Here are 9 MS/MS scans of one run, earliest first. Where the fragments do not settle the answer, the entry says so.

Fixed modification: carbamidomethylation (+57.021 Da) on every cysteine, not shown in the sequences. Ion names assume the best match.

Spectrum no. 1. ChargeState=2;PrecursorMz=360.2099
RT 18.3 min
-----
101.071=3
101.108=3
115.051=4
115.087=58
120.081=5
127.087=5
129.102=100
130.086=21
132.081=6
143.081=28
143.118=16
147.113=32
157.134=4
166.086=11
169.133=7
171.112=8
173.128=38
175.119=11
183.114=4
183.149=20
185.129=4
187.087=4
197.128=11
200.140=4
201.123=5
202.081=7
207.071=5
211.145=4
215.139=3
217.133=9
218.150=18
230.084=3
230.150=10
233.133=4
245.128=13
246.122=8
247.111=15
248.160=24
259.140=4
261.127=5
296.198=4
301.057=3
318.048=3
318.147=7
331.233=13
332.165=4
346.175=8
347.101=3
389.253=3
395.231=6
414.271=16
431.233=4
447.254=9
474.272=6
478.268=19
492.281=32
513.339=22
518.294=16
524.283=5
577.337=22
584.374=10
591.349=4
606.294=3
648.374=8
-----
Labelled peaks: 101.108 is Imm-K, 115.087 is a2, 129.102 is y1-H2O, 130.086 is y1-NH3, 143.081 is b2, 147.113 is y1, 318.147 is AVM[Oxidation] internal, 331.233 is y3, 332.165 is M[Oxidation]AL internal, 414.271 is y4-CH4SO, 431.233 is VM[Oxidation]AL internal, 478.268 is y4, 513.339 is y5-CH4SO, 577.337 is y5, 584.374 is y6-CH4SO, 648.374 is y6
Best hit: AAVM[Oxidation]ALK
Confidence: leaning
Alternative assignments: AAVM[Oxidation]LAK - doubtful
Two adjacent residues could be the other way round.

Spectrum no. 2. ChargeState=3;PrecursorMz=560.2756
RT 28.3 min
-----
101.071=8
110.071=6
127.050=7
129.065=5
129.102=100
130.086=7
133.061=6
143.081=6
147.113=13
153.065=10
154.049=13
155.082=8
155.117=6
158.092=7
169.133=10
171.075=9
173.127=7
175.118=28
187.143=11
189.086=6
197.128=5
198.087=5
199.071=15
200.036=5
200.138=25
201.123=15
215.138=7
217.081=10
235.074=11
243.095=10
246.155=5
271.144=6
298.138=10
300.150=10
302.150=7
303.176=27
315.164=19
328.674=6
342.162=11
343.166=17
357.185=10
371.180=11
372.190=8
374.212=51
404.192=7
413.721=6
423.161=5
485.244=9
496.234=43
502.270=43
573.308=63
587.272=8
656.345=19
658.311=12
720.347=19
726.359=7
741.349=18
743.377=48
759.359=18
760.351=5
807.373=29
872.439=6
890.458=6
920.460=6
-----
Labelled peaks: -
Best hit: none found

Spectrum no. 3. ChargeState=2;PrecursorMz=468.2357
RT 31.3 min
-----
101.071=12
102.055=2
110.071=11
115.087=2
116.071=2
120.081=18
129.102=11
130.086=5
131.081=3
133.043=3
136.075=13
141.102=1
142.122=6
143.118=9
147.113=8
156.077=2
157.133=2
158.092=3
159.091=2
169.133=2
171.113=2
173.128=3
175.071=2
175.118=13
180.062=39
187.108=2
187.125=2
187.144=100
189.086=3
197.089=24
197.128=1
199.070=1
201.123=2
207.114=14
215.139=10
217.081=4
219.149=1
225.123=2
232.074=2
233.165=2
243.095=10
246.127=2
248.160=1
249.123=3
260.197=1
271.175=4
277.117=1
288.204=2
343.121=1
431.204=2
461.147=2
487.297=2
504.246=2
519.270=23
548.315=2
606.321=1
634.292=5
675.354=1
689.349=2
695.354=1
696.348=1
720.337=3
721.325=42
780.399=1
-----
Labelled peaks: 133.043 is Imm-C(cam), 158.092 is y1-NH3, 173.128 is IS-CO internal, 175.118 is y1, 187.144 is a2, 197.128 is b2-H2O, 201.123 is IS internal, 215.139 is b2, 232.074 is AC internal, 271.175 is y2-NH3, 288.204 is y2, 431.204 is y3-NH3, 519.270 is y4, 634.292 is y5, 721.325 is y6
Best hit: TISDACIR
Confidence: fairly confident
Alternative assignments: -
From protein: RNA-binding signal recognition particle subunit (DASC09_000090, A0AAV5QEB5)
Location: 140-147

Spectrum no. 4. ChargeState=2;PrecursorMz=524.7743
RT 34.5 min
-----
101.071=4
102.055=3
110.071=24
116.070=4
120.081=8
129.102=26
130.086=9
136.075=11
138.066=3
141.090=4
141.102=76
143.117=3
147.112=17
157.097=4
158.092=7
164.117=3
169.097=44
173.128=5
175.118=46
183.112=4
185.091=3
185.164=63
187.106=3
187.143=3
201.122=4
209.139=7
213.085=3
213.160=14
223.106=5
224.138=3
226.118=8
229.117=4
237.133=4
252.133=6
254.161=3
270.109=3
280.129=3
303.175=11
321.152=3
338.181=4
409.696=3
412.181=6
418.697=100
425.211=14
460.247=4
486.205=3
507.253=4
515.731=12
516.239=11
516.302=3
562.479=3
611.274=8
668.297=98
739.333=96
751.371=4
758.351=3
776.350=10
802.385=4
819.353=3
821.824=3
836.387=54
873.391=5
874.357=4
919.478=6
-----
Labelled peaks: -
Best hit: no confident match

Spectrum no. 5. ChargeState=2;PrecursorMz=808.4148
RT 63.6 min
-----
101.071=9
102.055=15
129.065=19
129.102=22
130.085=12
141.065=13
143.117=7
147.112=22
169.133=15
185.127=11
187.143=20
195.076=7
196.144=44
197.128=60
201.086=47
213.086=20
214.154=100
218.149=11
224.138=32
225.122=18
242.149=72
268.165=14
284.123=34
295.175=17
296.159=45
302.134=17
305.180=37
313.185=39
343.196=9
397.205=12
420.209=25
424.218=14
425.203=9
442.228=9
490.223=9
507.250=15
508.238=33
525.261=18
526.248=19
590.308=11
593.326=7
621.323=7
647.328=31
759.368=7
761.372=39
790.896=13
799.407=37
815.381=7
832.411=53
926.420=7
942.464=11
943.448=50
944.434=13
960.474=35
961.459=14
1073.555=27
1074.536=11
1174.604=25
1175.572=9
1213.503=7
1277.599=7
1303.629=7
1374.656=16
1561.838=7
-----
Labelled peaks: -
Best hit: unassigned

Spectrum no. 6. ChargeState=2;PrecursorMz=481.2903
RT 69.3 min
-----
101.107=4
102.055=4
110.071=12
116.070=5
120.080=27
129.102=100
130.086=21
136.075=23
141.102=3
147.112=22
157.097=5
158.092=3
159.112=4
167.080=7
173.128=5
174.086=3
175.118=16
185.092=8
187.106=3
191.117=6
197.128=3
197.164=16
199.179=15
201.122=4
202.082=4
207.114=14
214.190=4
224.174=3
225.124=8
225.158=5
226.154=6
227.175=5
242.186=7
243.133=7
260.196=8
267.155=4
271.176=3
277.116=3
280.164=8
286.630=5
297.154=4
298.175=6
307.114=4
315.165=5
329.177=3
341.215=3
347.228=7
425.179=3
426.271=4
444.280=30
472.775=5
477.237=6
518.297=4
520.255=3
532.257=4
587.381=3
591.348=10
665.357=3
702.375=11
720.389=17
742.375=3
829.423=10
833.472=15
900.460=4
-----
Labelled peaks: 101.107 is a1, 102.055 is Imm-E, 120.080 is Imm-F, 129.102 is y1-H2O, 130.086 is y1-NH3, 147.112 is y1, 214.190 is a2, 224.174 is b2-H2O, 225.158 is b2-NH3, 226.154 is y2-H2O, 242.186 is b2, 280.164 is ISP-H2O internal, 298.175 is ISP internal, 426.271 is y4-H2O, 444.280 is y4, 472.775 is precursor-NH3++, 518.297 is b4, 702.375 is y6-H2O, 720.389 is y6, 833.472 is y7
Best hit: KIFEISPK
Confidence: leaning
Alternative assignments: -

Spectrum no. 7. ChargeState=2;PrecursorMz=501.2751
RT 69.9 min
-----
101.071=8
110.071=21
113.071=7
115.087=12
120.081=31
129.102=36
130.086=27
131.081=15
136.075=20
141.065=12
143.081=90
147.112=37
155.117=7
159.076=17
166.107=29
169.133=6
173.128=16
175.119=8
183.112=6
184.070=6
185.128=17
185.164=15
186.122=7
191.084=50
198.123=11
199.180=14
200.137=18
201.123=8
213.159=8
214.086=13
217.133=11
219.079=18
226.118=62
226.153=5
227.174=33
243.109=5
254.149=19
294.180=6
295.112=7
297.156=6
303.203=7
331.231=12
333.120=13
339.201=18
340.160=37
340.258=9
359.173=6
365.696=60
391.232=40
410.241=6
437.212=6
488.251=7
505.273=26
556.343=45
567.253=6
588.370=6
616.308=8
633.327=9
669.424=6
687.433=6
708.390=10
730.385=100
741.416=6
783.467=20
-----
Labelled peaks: 101.071 is Imm-Q, 129.102 is y1-H2O, 130.086 is y1-NH3, 147.112 is y1, 191.084 is a2, 200.137 is y2-H2O, 201.123 is y2-NH3, 219.079 is b2, 331.231 is y3, 333.120 is b3, 556.343 is y5, 669.424 is y6, 783.467 is y7
Best hit: SMNLPQLAK
Confidence: leaning
Alternative assignments: -

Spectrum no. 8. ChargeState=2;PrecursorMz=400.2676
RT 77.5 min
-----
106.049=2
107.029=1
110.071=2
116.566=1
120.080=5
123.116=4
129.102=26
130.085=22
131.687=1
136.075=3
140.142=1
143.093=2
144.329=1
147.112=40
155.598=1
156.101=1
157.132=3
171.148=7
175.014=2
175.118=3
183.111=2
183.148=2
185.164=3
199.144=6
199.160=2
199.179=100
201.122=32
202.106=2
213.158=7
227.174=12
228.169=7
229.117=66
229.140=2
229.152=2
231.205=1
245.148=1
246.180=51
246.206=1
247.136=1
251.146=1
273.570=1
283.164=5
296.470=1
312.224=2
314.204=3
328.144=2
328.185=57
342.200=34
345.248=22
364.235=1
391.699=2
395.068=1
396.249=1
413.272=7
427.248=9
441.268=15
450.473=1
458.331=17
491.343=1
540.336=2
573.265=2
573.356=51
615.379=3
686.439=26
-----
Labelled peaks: 129.102 is y1-H2O, 130.085 is y1-NH3, 147.112 is y1, 171.148 is VV-CO internal, 185.164 is IV-CO internal, 199.144 is VV internal, 199.179 is a2, 201.122 is LD-CO internal, 213.158 is IV internal, 227.174 is b2, 228.169 is y2-H2O, 229.117 is LD internal, 229.152 is y2-NH3, 246.180 is y2, 312.224 is IVV internal, 314.204 is a3, 328.185 is DIV internal, 342.200 is b3, 345.248 is y3, 441.268 is LDIV internal, 458.331 is y4, 573.356 is y5, 686.439 is y6
Best hit: ILDIVVK
Confidence: tentative
Alternative assignments: LLDIVVK - doubtful
Leucine and isoleucine cannot be told apart here.

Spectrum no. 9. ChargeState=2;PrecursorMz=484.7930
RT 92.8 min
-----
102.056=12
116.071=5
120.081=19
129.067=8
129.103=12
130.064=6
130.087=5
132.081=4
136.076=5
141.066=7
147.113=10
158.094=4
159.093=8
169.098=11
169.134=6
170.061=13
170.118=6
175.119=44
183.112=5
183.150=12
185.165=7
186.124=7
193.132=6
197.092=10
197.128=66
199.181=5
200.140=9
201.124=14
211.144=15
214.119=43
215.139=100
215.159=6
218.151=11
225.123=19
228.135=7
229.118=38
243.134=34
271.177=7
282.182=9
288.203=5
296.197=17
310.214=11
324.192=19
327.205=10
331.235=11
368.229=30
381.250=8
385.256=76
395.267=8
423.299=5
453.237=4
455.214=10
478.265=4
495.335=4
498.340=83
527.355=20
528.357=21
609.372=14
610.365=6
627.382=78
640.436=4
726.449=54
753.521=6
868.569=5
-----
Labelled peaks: 102.056 is a1, 158.094 is y1-NH3, 175.119 is y1, 183.150 is LP-CO internal, 201.124 is VE-CO internal, 211.144 is LP internal, 215.139 is a2, 225.123 is b2-H2O, 229.118 is VE internal, 243.134 is b2, 271.177 is y2-NH3, 288.203 is y2, 324.192 is b3-H2O, 368.229 is y3-NH3, 385.256 is y3, 453.237 is b4-H2O, 498.340 is y4, 609.372 is y5-H2O, 627.382 is y5, 726.449 is y6
Best hit: ELVELPLR
Confidence: confident
Alternative assignments: -
From protein: AAA family ATPase (DASC09_051780, A0AAV5QSQ0)
Location: 229-236
Probably mixed in: VNLIPVIAK (2+), giving 147.113 is y1, 214.119 is b2, 218.151 is y2, 327.205 is b3, 331.235 is y3, 527.355 is y5, 640.436 is y6, 753.521 is y7

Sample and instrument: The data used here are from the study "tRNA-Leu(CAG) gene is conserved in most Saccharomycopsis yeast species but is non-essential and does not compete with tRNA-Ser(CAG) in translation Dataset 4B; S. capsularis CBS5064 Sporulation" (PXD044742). Species of origin: Saccharomycopsis capsularis. The study asks whether the conserved tRNA-Leu(CAG) gene of Saccharomycopsis yeasts causes CUG codons to be read as leucine as well as serine, particularly in meiosis and sporulation genes. This dataset holds shotgun proteomics of sporulating Saccharomycopsis capsularis strain CBS 5064 cultures, searched for CUG-site amino acid identity. Recorded for this sample: strain: CBS 5064; material: cells; treatment: sporulation conditions; medium: YM agar; time: 24 days at 25 °C. The peptides come from proteins digested with trypsin. The mass spectrometer used was Q Exactive, with HCD as the fragmentation method.